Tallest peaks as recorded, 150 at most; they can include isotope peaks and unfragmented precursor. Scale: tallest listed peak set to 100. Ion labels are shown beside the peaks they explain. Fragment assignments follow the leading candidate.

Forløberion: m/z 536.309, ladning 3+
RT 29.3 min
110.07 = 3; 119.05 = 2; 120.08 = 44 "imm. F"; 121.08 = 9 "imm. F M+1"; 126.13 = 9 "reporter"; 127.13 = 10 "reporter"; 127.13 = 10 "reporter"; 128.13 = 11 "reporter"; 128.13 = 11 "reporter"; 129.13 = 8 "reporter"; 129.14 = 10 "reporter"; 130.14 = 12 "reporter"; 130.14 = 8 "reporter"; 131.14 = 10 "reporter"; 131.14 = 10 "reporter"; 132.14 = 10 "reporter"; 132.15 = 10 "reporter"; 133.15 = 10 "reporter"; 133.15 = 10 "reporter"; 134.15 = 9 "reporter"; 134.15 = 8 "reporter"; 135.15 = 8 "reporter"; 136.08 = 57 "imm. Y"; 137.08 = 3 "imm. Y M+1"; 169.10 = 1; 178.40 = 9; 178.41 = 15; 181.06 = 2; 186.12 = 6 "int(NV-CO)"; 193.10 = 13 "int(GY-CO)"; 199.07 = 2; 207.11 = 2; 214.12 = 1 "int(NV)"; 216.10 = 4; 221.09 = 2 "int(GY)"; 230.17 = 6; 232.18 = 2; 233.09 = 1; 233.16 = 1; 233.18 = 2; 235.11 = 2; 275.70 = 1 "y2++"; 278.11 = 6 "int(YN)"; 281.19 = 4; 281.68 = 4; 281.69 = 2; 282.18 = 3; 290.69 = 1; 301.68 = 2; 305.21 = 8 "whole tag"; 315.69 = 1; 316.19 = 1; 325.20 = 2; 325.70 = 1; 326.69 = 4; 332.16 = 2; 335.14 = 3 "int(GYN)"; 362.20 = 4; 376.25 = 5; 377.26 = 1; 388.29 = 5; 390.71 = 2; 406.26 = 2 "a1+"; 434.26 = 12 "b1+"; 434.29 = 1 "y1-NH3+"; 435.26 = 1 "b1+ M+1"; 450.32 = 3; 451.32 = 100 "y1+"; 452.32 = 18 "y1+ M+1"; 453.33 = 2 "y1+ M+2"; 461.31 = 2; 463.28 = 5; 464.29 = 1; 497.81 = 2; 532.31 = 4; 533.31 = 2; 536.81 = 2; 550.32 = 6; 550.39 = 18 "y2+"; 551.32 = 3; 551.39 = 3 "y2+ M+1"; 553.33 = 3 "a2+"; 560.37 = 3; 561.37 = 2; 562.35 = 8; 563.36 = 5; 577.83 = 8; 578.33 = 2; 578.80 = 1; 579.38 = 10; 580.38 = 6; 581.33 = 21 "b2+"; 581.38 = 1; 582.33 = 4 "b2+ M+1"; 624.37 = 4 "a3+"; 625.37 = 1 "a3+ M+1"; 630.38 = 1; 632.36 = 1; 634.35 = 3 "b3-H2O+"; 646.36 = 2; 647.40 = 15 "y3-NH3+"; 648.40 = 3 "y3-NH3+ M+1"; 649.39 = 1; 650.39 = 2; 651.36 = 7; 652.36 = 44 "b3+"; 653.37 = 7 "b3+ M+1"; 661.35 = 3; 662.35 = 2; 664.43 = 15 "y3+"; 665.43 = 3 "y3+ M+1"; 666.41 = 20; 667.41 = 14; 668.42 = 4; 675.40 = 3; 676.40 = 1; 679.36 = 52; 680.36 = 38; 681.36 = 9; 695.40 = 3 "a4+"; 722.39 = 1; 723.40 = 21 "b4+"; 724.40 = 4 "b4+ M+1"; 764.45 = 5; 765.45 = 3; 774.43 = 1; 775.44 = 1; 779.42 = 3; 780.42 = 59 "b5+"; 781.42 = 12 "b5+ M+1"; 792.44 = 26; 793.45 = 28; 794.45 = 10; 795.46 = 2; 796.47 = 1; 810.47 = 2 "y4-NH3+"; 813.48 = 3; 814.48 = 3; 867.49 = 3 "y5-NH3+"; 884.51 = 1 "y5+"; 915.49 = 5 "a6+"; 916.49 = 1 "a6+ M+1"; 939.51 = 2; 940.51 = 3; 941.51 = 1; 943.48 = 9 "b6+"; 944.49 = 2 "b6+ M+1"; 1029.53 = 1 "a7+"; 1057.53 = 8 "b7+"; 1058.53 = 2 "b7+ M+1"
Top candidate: (tmtpro)-EFAAGYNVK(tmtpro) (near certain, 99%)
Theoretical neutral mass: 1605.9012 Da
Backbone bonds with an ion: 8 of 8
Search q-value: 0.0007
From protein: Phospholipid hydroperoxide glutathione peroxidase GPX4 (GPX4, P36969)
Protein positions: 118-126
Order not fixed by the main ion series: none

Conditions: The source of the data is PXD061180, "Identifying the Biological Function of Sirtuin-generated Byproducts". Sample organism: Homo sapiens. The sample: strain: HCT116; material: cell lysate; extract: soluble fraction after 48-58 °C heat gradient; multiplexed treatments: water control, O-acetyl-ADP-ribose, ADP-ribose, nicotinamide, NAD, AMP (1 mM each). Cleaved with trypsin. MS2 spectra: HCD, acquired on Orbitrap Fusion Lumos.